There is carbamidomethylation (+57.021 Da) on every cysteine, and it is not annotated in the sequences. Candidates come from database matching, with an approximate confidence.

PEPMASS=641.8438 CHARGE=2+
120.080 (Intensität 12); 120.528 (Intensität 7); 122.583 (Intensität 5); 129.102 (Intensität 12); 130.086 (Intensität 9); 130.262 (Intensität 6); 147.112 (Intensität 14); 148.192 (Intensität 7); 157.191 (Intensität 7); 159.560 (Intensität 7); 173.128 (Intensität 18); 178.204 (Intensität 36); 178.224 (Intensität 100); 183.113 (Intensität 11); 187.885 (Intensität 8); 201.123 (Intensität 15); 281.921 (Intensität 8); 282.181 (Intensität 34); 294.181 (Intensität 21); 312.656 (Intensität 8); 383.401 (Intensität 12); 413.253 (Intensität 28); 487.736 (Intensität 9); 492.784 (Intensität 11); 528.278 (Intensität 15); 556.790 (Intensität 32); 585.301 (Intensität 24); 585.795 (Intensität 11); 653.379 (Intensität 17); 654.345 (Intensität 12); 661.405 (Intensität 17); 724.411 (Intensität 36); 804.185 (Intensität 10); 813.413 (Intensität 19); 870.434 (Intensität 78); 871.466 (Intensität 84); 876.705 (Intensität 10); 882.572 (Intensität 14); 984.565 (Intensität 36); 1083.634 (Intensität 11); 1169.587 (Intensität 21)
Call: IGK(+114.04)GSFGEVFK
How sure: 99%
Could also be: nothing close
Mods: a diglycine remnant of ubiquitin on K3
Formula: C59H91N15O17
Error: +1.0 ppm
Explained intensity: 32%
Bonds covered: 6 of 10
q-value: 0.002
Observed mass: 1281.673 Da
Peak labels:
120.080 (Intensität 12) (F immonium); 120.528 (Intensität 7) (?); 122.583 (Intensität 5) (?); 129.102 (Intensität 12) (y(1)-H2O); 130.086 (Intensität 9) (y(1)-NH3); 130.262 (Intensität 6) (?); 147.112 (Intensität 14) (y(1)); 148.192 (Intensität 7) (?); 157.191 (Intensität 7) (?); 159.560 (Intensität 7) (?); 173.128 (Intensität 18) (?); 178.204 (Intensität 36) (?); 178.224 (Intensität 100) (?); 183.113 (Intensität 11) (?); 187.885 (Intensität 8) (?); 201.123 (Intensität 15) (?); 281.921 (Intensität 8) (?); 282.181 (Intensität 34) (?); 294.181 (Intensität 21) (y(2)); 312.656 (Intensität 8) (?); 383.401 (Intensität 12) (?); 413.253 (Intensität 28) (b(3)); 487.736 (Intensität 9) (?); 492.784 (Intensität 11) (?); 528.278 (Intensität 15) (?); 556.790 (Intensität 32) (y(9) 2+); 585.301 (Intensität 24) (y(10) 2+); 585.795 (Intensität 11) (?); 653.379 (Intensität 17) (?); 654.345 (Intensität 12) (?); 661.405 (Intensität 17) (?); 724.411 (Intensität 36) (?); 804.185 (Intensität 10) (?); 813.413 (Intensität 19) (y(7)); 870.434 (Intensität 78) (y(8)); 871.466 (Intensität 84) (?); 876.705 (Intensität 10) (?); 882.572 (Intensität 14) (?); 984.565 (Intensität 36) (?); 1083.634 (Intensität 11) (?); 1169.587 (Intensität 21) (y(10))

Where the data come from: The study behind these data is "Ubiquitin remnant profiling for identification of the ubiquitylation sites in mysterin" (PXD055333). Sample source (organism): Homo sapiens. HEK293T lysates trypsin-digested; K-ε-GG ubiquitin remnant peptides enriched (PTMScan kit); EASY-nLC 1200 C18 120-min gradient; Orbitrap Fusion Lumos DDA, HCD 30%. The sample: strain: HEK293T; material: cells; genotype: mysterin ATPase mutant (K2426A/K2775A) overexpression; extract: K-ε-GG ubiquitin remnant peptide enrichment. Digestion was done with trypsin. Instrument: Orbitrap Fusion Lumos, HCD.